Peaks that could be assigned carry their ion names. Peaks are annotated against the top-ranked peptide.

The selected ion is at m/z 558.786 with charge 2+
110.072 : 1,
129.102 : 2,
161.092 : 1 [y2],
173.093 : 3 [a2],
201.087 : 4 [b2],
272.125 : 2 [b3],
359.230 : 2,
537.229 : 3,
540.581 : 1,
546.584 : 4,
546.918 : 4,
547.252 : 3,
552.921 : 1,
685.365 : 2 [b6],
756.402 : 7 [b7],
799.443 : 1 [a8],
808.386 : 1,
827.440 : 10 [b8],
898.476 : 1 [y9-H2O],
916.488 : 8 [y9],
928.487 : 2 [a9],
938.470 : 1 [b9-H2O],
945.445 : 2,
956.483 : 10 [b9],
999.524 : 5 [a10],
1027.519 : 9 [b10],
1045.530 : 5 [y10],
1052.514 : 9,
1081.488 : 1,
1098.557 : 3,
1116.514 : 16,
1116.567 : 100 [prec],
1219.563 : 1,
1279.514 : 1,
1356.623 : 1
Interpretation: AEAERKAAEAA, firm
PTMs: none; Chemical formula: C45H77N15O18; Backbone bonds with an ion: 8 of 10; Protein's organism: Homo sapiens; Measured neutral mass: 1115.557 Da

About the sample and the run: Sample source (organism): Homo sapiens. Recorded for this sample: strain: HCT116; material: colon cancer cells. The spectra come from peptides that were not subjected to protease digestion. Mass spectrometer: Orbitrap Fusion Lumos.